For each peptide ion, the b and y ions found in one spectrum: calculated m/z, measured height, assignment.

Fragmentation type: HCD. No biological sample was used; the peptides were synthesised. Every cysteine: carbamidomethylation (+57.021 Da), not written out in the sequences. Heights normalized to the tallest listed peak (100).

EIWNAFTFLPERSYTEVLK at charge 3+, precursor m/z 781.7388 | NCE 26
147.113 / 8 <y1>
243.134 / 14 <b2>
260.197 / 6 <y2>
429.213 / 3 <b3>
543.256 / 3 <b4>
611.327 / 33 <y10²⁺>
614.293 / 11 <b5>
667.869 / 16 <y11²⁺>
741.404 / 29 <y12²⁺>
791.927 / 60 <y13²⁺>
865.462 / 100 <y14²⁺>
900.980 / 63 <y15²⁺>
958.002 / 75 <y16²⁺>
1042.510 / 6 <b17²⁺>
1051.041 / 75 <y17²⁺>
1221.647 / 5 <y10>

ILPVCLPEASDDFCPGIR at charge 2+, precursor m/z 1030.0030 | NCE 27
175.119 / 2 <y1>
227.175 / 5 <b2>
324.228 / 4 <b3>
423.297 / 1 <b4>
442.277 / 7 <y4>
583.327 / 14 <b5>
602.308 / 3 <y5>
682.301 / 10 <y12²⁺>
696.411 / 12 <b6>
738.843 / 3 <y13²⁺>
749.376 / 6 <y6>
818.858 / 4 <y14²⁺>
864.403 / 4 <y7>
916.919 / 74 <y16²⁺>
973.461 / 6 <y17²⁺>
979.430 / 3 <y8>
1066.462 / 10 <y9>
1137.499 / 7 <y10>
1266.542 / 4 <y11>
1363.595 / 100 <y12>
1476.679 / 11 <y13>
1636.709 / 12 <y14>
1735.778 / 2 <y15>
1832.831 / 5 <y16>

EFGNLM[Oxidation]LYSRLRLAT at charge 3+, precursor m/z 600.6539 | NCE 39
120.066 / 14 <y1>
191.103 / 8 <y2>
277.118 / 12 <b2>
365.240 / 10 <y6²⁺>
408.756 / 18 <y7²⁺>
460.288 / 10 <y4>
490.288 / 48 <y8²⁺>
546.830 / 100 <y9²⁺>
573.372 / 16 <y5>
620.348 / 42 <y10²⁺>
676.890 / 28 <y11²⁺>
733.911 / 10 <y12²⁺>
762.422 / 32 <y13²⁺>
979.568 / 4 <y8>

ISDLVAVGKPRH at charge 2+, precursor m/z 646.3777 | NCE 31
156.077 / 62 <y1>
201.123 / 12 <b2>
316.150 / 61 <b3>
409.231 / 29 <y3>
429.234 / 28 <b4>
432.264 / 10 <y8²⁺>
488.806 / 14 <y9²⁺>
528.303 / 14 <b5>
537.326 / 6 <y4>
546.320 / 13 <y10²⁺>
589.836 / 17 <y11²⁺>
594.347 / 62 <y5>
599.340 / 24 <b6>
693.415 / 41 <y6>
764.453 / 100 <y7>
863.521 / 41 <y8>

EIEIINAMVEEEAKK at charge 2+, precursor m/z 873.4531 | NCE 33
147.113 / 8 <y1>
243.134 / 53 <b2>
275.208 / 9 <y2>
346.245 / 10 <y3>
372.177 / 100 <b3>
475.287 / 12 <y4>
485.261 / 34 <b4>
574.784 / 5 <y10²⁺>
598.345 / 2 <b5>
604.330 / 14 <y5>
631.326 / 6 <y11²⁺>
687.869 / 2 <y12²⁺>
733.373 / 22 <y6>
752.390 / 5 <y13²⁺>
783.425 / 4 <b7>
832.441 / 25 <y7>
963.482 / 36 <y8>
1034.519 / 32 <y9>
1148.562 / 85 <y10>
1261.646 / 67 <y11>
1374.730 / 16 <y12>
1503.772 / 10 <y13>

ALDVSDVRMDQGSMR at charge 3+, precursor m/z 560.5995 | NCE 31
175.119 / 4 <y1>
185.128 / 13 <b2>
300.155 / 13 <b3>
490.724 / 1 <y8²⁺>
540.258 / 31 <y9²⁺>
578.271 / 6 <y5>
597.771 / 6 <y10²⁺>
641.287 / 30 <y11²⁺>
690.822 / 27 <y12²⁺>
748.335 / 100 <y13²⁺>
804.877 / 4 <y14²⁺>

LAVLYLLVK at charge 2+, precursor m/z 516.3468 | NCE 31
147.113 / 7 <y1>
185.128 / 86 <b2>
246.181 / 11 <y2>
284.197 / 28 <b3>
359.265 / 14 <y3>
397.281 / 2 <b4>
424.286 / 5 <y7²⁺>
472.349 / 14 <y4>
560.344 / 6 <b5>
635.413 / 72 <y5>
673.428 / 8 <b6>
748.497 / 83 <y6>
847.565 / 100 <y7>
918.602 / 49 <y8>

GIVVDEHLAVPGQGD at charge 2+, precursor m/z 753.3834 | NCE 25
270.181 / 3 <b3>
319.125 / 3 <y3>
376.146 / 2 <y4>
473.199 / 100 <y5>
572.267 / 6 <y6>
658.354 / 1 <b13²⁺>
686.865 / 2 <b14²⁺>
750.378 / 2 <b7>
863.462 / 7 <b8>
934.499 / 18 <b9>
1033.568 / 71 <b10>
1187.642 / 1 <b12>

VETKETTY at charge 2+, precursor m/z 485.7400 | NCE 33
182.081 / 100 <y1>
229.118 / 59 <b2>
283.129 / 25 <y2>
330.166 / 5 <b3>
587.304 / 6 <b5>
641.314 / 18 <y5>
688.351 / 12 <b6>
742.362 / 83 <y6>
789.399 / 13 <b7>
871.404 / 42 <y7>

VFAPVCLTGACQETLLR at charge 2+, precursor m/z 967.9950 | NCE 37
175.119 / 28 <y1>
247.144 / 46 <b2>
288.203 / 7 <y2>
318.181 / 8 <b3>
401.287 / 8 <y3>
415.234 / 4 <b4>
502.335 / 20 <y4>
631.377 / 9 <y5>
759.436 / 10 <y6>
919.467 / 26 <y7>
990.504 / 19 <y8>
1047.525 / 78 <y9>
1148.573 / 100 <y10>
1261.657 / 45 <y11>
1421.688 / 62 <y12>
1520.756 / 13 <y13>
1617.809 / 25 <y14>
1688.846 / 4 <y15>

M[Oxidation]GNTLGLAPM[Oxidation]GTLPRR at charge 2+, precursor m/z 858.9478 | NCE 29
175.119 / 100 <y1>
420.155 / 20 <b4>
428.273 / 20 <y3>
592.832 / 10 <y11²⁺>
649.374 / 30 <y12²⁺>
774.381 / 20 <b8>
785.430 / 30 <y15²⁺>
943.514 / 30 <y8>
1184.657 / 20 <y11>

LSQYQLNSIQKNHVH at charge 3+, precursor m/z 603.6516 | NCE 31
156.077 / 100 <y1>
201.123 / 15 <b2>
255.145 / 11 <y2>
329.182 / 4 <b3>
381.704 / 2 <y6²⁺>
392.204 / 7 <y3>
481.762 / 6 <y8²⁺>
492.245 / 3 <b4>
506.247 / 7 <y4>
538.783 / 13 <y9²⁺>
595.325 / 23 <y10²⁺>
620.304 / 3 <b5>
634.342 / 9 <y5>
659.355 / 17 <y11²⁺>
740.886 / 47 <y12²⁺>
762.401 / 9 <y6>
804.916 / 18 <y13²⁺>
827.439 / 3 <b14²⁺>
848.432 / 35 <y14²⁺>
875.485 / 5 <y7>
962.517 / 6 <y8>
1076.560 / 8 <y9>
1189.644 / 5 <y10>

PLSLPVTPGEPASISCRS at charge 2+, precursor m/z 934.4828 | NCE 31
211.144 / 26 <b2>
262.151 / 1 <y2>
298.176 / 90 <b3>
411.260 / 25 <b4>
422.182 / 1 <y3>
508.313 / 7 <b5>
509.214 / 7 <y4>
580.772 / 9 <y11²⁺>
607.381 / 3 <b6>
622.298 / 4 <y5>
631.296 / 8 <y12²⁺>
708.429 / 5 <b7>
709.330 / 3 <y6>
729.356 / 16 <y14²⁺>
785.898 / 5 <y15²⁺>
829.414 / 2 <y16²⁺>
877.420 / 32 <y8>
991.546 / 1 <b10>
1006.462 / 2 <y9>
1063.484 / 5 <y10>
1160.536 / 83 <y11>
1261.584 / 25 <y12>
1360.653 / 8 <y13>
1457.705 / 100 <y14>
1570.789 / 2 <y15>
1657.821 / 4 <y16>

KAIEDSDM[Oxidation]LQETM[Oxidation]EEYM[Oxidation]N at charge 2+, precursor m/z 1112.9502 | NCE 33
133.061 / 4 <y1>
200.139 / 4 <b2>
280.096 / 100 <y2>
313.223 / 17 <b3>
442.266 / 12 <b4>
443.159 / 48 <y3>
557.293 / 19 <b5>
572.202 / 4 <y4>
574.269 / 5 <b10²⁺>
638.790 / 5 <b11²⁺>
644.325 / 5 <b6>
689.314 / 3 <b12²⁺>
701.245 / 4 <y5>
759.352 / 24 <b7>
827.353 / 4 <b14²⁺>
891.874 / 3 <b15²⁺>
906.387 / 18 <b8>
1019.471 / 25 <b9>
1147.530 / 20 <b10>
1276.573 / 14 <b11>
1377.620 / 5 <b12>